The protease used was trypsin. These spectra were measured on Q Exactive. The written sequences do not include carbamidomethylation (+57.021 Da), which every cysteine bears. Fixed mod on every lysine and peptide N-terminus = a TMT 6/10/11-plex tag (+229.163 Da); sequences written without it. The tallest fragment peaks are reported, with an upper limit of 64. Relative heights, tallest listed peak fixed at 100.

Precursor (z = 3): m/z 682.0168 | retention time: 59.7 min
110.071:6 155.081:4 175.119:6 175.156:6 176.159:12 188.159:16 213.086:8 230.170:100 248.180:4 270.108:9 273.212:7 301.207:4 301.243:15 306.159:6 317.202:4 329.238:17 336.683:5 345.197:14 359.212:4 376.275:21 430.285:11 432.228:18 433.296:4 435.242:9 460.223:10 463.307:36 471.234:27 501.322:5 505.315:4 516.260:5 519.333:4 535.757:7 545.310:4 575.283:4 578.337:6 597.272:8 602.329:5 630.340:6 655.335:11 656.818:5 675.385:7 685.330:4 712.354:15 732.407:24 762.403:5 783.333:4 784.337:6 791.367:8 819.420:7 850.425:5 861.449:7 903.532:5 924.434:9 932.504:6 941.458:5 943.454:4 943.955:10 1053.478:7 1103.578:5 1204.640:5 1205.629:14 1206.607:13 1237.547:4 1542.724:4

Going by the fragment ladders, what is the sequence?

The neutral mass is 2043.029 Da for the 3+ precursor at m/z 682.0168.

The y ladder begins at 19.018 (water plus a proton) and is read from the C-terminus:
y1 376.275: +357.257 = K(+229.16)
y2 463.307: +87.032 = S
y3 578.337: +115.030 = D
y4 675.385: +97.048 = P
y5 732.407: +57.022 = G
y6 861.449: +129.042 = E
y8 1103.578: +242.129 = possibly E + L/I
Gap between the last y ion and the whole peptide (MH+): 940.46 = an unresolved gap

b ions in order from the N-terminus, measured from a proton (1.007):
b1 345.197: +344.190 = D with the terminal +229.16
b 516.260: +171.063 = possibly G + N
b 941.458: +425.198 = an unresolved gap

Combined: D<gap 171.063><gap 425.198><gap 242.129>EGPDSK. These steps give only the mass of each gap.

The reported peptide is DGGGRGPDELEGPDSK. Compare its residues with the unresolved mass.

The gap of 171.063 is GGG, calculated 171.064.
The gap of 425.198 is RGPD, calculated 425.202.
The gap of 242.129 is EL, calculated 242.127.
Its calculated mass is 2043.027 Da, and the precursor gives 2043.029.

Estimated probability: 99%
Annotated peaks:
- y1, 376.28
- y2, 463.31
- y3, 578.34
- y4, 675.39
- y5, 732.41
- y6, 861.45
- y8, 1103.58
- y15++, 850.43
- b1, 345.20
- b4, 516.26
- b5++, 336.68
- b8, 941.46
- b8++, 471.23
- b9++, 535.76
- b11++, 656.82
- b12++, 685.33
- b14++, 791.37
- b5-NH3, 655.34
- b6-NH3, 712.35
- b8-NH3, 924.43
- b9-NH3, 1053.48
- a1, 317.20
- internal GPD, 270.11
- intact tag, 230.17